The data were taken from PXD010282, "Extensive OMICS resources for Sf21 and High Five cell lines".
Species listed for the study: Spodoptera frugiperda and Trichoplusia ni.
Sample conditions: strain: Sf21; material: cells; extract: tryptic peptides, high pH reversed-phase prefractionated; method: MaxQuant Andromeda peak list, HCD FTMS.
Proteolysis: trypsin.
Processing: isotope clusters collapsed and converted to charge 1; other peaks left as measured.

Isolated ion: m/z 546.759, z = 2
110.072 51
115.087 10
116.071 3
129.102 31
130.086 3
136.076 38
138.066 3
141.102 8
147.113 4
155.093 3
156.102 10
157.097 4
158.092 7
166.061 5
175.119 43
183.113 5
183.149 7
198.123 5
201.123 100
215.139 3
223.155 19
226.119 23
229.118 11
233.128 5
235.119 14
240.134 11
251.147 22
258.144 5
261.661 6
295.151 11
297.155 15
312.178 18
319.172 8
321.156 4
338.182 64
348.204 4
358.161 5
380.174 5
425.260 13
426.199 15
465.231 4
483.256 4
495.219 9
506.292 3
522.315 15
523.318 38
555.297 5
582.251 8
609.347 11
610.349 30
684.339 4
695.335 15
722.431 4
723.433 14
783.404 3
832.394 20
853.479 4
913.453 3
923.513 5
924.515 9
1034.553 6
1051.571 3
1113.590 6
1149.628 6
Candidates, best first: {"YPHIEDYR": "99%"}
Modified residues: none; Calculated mass: 1091.5036 Da; Cleavages seen: 6 of 7; Protein: Proteasome activator complex subunit 3 isoform X1 (LOC118268860, A0A9R0D430); Location: 195-202; Precursor neutral mass: 1091.503 Da; Stretches of unproven order: E5-D6
Peak assignments:
| m/z | ion |
|---|---|
| 175.119 | y1 +R |
| 338.182 | y2 +Y |
| 582.251 | y4 +ED |
| 695.335 | y5 +I |
| 832.394 | y6 +H |
| 465.231 | y7²⁺ +P |
| 158.092 | y1-NH3 |
| 321.156 | y2-NH3 |
| 380.174 | b3-H2O |
| 233.128 | a2 |
| 348.204 | int PHI |
| 358.161 | int IED |
| 495.219 | int HIED |
| 110.072 | immonium H |
| 136.076 | immonium Y |